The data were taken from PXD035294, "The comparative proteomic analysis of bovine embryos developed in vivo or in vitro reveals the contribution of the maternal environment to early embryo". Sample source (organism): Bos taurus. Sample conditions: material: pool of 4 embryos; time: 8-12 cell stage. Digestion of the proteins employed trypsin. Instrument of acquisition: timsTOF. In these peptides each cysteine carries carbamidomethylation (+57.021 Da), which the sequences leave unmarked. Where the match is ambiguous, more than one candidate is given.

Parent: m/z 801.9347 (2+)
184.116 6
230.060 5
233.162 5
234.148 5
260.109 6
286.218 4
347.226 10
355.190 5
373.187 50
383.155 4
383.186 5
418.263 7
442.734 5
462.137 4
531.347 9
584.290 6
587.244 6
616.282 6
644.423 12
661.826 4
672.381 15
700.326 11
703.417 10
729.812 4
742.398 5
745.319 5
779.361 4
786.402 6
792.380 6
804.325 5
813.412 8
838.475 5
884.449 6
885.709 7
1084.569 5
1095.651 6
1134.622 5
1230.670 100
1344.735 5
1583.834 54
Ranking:
1) QMLPECSLLLALSK, probability 0.99
Molecular formula: C70H123N17O21S2; Monoisotopic mass: 1601.8521 Da; Mass error: +1.7 ppm; Matched intensity: 52%; Backbone bonds with an ion: 6 of 13; Taxon: Bos taurus; Observed mass: 1601.855 Da
Assignments: 1230.670 is y11 | 373.187 is b3 | 672.381 is y12^2 | 644.423 is y6 | 700.326 is int PECSLL | 347.226 is y3 | 531.347 is y5 | 418.263 is y4 | 587.244 is int PECSL | 260.109 is b2